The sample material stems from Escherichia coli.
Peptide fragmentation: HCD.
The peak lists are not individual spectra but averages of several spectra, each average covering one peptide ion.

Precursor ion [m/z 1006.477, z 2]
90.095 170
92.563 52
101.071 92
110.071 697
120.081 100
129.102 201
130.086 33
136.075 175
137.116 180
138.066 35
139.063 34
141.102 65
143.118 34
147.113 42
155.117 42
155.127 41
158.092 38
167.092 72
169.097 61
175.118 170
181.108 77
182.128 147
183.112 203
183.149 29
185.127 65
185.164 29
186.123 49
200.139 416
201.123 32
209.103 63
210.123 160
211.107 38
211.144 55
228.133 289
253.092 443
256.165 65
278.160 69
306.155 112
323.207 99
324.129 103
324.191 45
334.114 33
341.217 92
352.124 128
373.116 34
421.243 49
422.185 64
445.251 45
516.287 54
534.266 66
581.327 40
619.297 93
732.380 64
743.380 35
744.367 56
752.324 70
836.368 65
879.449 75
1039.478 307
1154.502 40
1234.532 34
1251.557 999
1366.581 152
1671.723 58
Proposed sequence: QVLPAHDPDC[Carbamidomethyl]FLCAGNVR
Certainty: 99%
Molecular formula: C86H134N26O26S2; Monoisotopic mass: 2010.9404 Da; Intensity explained: 72%; Protein match: Galactose-1-phosphate uridylyltransferase (galT, P09148); Residues: 43-60; Organism: Escherichia coli; Order not fixed by the main ion series: Q1-V2, P4-A5, G15-V17
Peak assignments: 1251.56 = y11, 110.07 = immonium H, 253.09 = int. HD, 200.14 = a2, 1039.48 = y9, 228.13 = b2, 175.12 = y1, 210.12 = b2-H2O, 1366.58 = y12, 306.16 = int. PAH, 324.13 = int. AHD, 120.08 = immonium F, 323.21 = b3-H2O, 619.30 = y6, 101.07 = a1, 341.22 = b3, 181.11 = int. AH-CO, 879.45 = y8, 752.32 = y13(2+), 836.37 = y15(2+), 141.10 = int. PA-CO, 732.38 = y7, 209.10 = int. AH, 169.10 = int. PA, 1671.72 = y15, 744.37 = b7-NH3, 211.14 = int. LP, 516.29 = y5, 421.24 = b4-NH3, 324.19 = b3-NH3, 445.25 = y4, 1154.50 = y10, 211.11 = b2-NH3, 158.09 = y1-NH3, 743.38 = b7-H2O, 373.12 = int. PDC[Carbamidomethyl], 1234.53 = y11-NH3, 183.15 = int. LP-CO